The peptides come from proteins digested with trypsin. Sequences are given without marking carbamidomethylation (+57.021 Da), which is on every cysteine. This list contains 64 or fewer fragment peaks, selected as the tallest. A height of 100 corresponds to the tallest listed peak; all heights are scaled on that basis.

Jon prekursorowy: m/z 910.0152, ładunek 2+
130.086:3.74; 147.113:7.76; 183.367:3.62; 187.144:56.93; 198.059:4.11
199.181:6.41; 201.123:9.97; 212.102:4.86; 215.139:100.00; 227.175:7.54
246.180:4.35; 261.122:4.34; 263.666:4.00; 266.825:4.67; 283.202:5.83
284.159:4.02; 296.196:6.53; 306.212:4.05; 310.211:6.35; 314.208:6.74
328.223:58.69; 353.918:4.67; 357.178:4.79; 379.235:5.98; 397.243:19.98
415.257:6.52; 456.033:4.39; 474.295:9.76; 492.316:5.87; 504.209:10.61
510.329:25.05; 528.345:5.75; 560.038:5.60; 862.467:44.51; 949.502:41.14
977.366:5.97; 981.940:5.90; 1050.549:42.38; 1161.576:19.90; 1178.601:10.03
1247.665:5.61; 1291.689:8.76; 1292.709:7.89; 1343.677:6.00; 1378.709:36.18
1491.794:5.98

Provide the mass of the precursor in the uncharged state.
1818.016 Da, from (m/z − 1.00728) × 2.

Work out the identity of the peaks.
y1-NH3: 130.086
y1: 147.113
a2: 187.144
int LL-CO: 199.181
int LS: 201.123
b2: 215.139
int LL: 227.175
y2: 246.180
int PY: 261.122
int LLS-H2O: 296.196
b3-H2O: 310.211
int LLS: 314.208
b3: 328.223
int QDI: 357.178
y4: 474.295
int PYQD: 504.209
b5-H2O: 510.329
b5: 528.345
y7: 862.467
y8: 949.502
y9: 1050.549
y10-NH3: 1161.576
y10: 1178.601
y11: 1291.689
y12: 1378.709
y13: 1491.794

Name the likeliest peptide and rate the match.
TLLLSLQTSPYQDIVK (0.99)

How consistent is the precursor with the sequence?
Expected m/z 910.0142; deviation +1.1 ppm.